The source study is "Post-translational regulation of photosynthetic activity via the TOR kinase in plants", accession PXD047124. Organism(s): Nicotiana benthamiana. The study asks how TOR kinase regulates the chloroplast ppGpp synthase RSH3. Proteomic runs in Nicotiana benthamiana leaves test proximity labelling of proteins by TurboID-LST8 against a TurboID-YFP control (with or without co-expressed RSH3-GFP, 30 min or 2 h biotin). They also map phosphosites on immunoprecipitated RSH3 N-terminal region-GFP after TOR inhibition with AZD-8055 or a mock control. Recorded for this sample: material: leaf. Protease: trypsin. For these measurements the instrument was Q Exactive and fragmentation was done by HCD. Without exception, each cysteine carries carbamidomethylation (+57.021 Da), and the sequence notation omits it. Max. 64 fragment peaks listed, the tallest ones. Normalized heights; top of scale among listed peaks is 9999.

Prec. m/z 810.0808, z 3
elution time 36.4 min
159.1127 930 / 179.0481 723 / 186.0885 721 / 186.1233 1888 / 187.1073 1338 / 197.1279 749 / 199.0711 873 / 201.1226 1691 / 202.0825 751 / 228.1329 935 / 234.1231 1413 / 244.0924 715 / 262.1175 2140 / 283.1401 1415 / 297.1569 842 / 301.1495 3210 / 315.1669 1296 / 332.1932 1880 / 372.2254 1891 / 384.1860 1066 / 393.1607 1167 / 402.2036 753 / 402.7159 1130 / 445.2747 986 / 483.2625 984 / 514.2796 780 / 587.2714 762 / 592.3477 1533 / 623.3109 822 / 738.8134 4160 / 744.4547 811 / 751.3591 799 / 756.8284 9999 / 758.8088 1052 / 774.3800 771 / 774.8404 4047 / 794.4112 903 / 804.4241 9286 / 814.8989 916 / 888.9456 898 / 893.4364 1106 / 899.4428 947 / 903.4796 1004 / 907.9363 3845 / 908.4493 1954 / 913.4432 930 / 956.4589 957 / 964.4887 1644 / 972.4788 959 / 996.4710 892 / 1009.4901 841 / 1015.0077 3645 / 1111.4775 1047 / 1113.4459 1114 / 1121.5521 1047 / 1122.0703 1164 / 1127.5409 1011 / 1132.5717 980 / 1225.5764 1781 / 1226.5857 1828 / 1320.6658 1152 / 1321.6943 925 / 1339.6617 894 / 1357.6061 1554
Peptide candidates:
#1 VSNVTIWGNHSTTQVPDFLNAK 99%
Modifications: none
Formula: C108H166N30O34
Calculated monoisotopic mass: 2427.2183 Da
Precursor error: +0.9 ppm
Bonds covered: 12 of 21
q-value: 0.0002
Measured neutral mass: 2427.221 Da
Order taken from the database: V1-S2, G8-H10, S11-Q14, P16-D17, N20-K22
Marked peaks: 332.19: y(3) | 445.27: y(4) | 592.35: y(5) | 804.42: y(7) | 402.72: y(7)^2 | 903.48: y(8) | 1320.67: y(12) | 814.90: y(15)^2 | 907.94: y(16)^2 | 964.49: y(17)^2 | 1015.01: y(18)^2 | 1121.55: y(20)^2 | 187.11: b(2) | 301.15: b(3) | 201.12: y(2)-17 | 315.17: y(3)-17 | 899.44: y(16)-17^2 | 283.14: b(3)-18 | 483.26: b(5)-18 | 1132.57: b(21)-18^2 | 159.11: a(2)